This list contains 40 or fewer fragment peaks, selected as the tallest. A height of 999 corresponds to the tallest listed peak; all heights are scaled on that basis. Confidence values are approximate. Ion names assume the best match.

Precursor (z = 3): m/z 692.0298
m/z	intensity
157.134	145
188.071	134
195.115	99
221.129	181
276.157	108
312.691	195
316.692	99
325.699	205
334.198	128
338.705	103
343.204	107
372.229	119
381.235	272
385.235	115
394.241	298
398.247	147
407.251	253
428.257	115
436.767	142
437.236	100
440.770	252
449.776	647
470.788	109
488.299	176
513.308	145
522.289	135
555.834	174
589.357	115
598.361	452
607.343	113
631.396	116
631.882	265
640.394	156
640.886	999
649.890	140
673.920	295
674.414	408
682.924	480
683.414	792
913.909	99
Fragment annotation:
y2 +KE	276.157
b4	428.257
a2	157.134
Best candidate: ALKDEEKMELQEIQLKE, about even

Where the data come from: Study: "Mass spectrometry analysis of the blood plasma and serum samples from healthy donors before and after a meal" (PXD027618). Sample origin: Homo sapiens. Serum mixed with guanidine hydrochloride; peptides separated from proteins by 10 kDa ultrafiltration; desalted on C18 SPE; nano-LC-MS/MS on Q Exactive HF, label-free. Sample details: material: blood serum; clinical group: healthy; extract: endogenous peptides (below 10 kDa ultrafiltrate, C18 desalted). No protease was added before measurement. The spectra were recorded on Q Exactive HF.